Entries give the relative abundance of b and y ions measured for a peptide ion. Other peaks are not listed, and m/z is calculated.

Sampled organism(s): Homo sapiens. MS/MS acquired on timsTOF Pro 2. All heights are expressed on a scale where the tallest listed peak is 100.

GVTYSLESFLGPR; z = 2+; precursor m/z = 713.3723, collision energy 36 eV
508.240 14 <b5>
589.346 13 <y5>
676.378 28 <y6>
750.367 32 <b7>
805.420 100 <y7>
918.504 86 <y8>
1005.536 29 <y9>
1168.600 99 <y10>

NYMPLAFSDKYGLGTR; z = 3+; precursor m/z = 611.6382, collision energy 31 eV
276.167 8 <y2>
409.154 44 <b3>
446.272 19 <y4>
498.759 50 <y9^2>
503.294 27 <y5>
572.293 20 <y10^2>
607.812 100 <y11^2>
619.291 32 <b5>
666.357 44 <y6>
694.321 27 <b12^2>
712.880 17 <y13^2>
778.401 34 <y14^2>
794.452 51 <y7>
909.479 52 <y8>
1143.579 16 <y10>
1214.616 32 <y11>
1327.700 41 <y12>

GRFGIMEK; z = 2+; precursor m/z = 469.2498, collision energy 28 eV
214.130 36 <b2>
276.155 27 <y2>
407.196 68 <y3>
418.220 52 <b4>
531.304 100 <b5>
577.301 55 <y5>
662.344 76 <b6>
724.370 35 <y6>
791.387 41 <b7>

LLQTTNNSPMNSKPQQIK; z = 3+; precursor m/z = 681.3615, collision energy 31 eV
355.234 36 <b3>
371.235 70 <y6^2>
516.314 61 <y4>
557.329 12 <b5>
585.819 65 <y10^2>
613.367 91 <y5>
629.335 100 <y11^2>
686.356 56 <y12^2>
741.462 12 <y6>
743.378 15 <y13^2>
793.901 85 <y14^2>
828.494 39 <y7>
844.425 58 <y15^2>
908.455 61 <y16^2>
942.537 13 <y8>
948.486 30 <b17^2>
964.997 52 <y17^2>
1073.577 13 <y9>
1170.630 22 <y10>

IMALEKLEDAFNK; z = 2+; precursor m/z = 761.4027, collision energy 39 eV
245.132 98 <b2>
316.169 92 <b3>
479.261 35 <y4>
686.391 46 <b6>
723.331 83 <y6>
799.475 41 <b7>
836.415 19 <y7>
964.510 36 <y8>
1043.544 59 <b9>
1093.552 100 <y9>
1114.581 76 <b10>
1206.636 16 <y10>
1277.674 32 <y11>

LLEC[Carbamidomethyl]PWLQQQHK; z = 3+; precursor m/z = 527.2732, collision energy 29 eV
284.172 95 <y2>
532.785 62 <y8^2>
540.289 13 <y4>
612.801 13 <y9^2>
613.301 76 <b5>
668.347 30 <y5>
717.353 39 <b11^2>
781.432 100 <y6>
1064.564 63 <y8>

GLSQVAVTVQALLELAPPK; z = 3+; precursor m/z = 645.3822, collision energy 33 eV
244.166 100 <y2>
341.218 86 <y3>
386.203 70 <b4>
412.255 16 <y4>
485.272 34 <b5>
654.382 83 <y6>
655.377 57 <b7>
756.425 43 <b8>
767.466 86 <y7>
1378.830 14 <y13>

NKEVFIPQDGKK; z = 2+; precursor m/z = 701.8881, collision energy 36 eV
372.188 60 <b3>
471.256 45 <b4>
618.325 35 <b5>
672.367 100 <y6>
731.409 30 <b6>
785.452 60 <y7>
932.520 24 <y8>
1031.588 12 <y9>
1160.631 14 <y10>

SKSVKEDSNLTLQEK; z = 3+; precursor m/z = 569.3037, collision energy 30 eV
276.155 6 <y2>
330.190 52 <b6^2>
366.219 34 <y6^2>
402.235 47 <b4>
404.214 30 <y3>
431.219 54 <b8^2>
488.241 29 <b9^2>
517.298 35 <y4>
544.783 34 <b10^2>
588.791 6 <y10^2>
595.307 14 <b11^2>
618.346 100 <y5>
652.838 49 <y11^2>
659.372 6 <b6>
731.430 29 <y6>
745.888 6 <y13^2>
774.399 38 <b7>
780.399 12 <b14^2>
809.936 16 <y14^2>
845.473 15 <y7>
861.431 23 <b8>
932.505 14 <y8>
975.474 41 <b9>
1047.532 39 <y9>
1176.574 24 <y10>

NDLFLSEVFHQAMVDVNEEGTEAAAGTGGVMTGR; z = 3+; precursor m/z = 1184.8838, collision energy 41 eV
464.229 18 <y4>
620.318 34 <y6>
835.409 37 <y9>
980.467 35 <b17^2>
1010.966 100 <y21^2>
1048.520 38 <y12>
1177.563 37 <y13>
1188.544 55 <b21^2>
1288.584 49 <b23^2>
1324.103 80 <b24^2>
1359.621 17 <b25^2>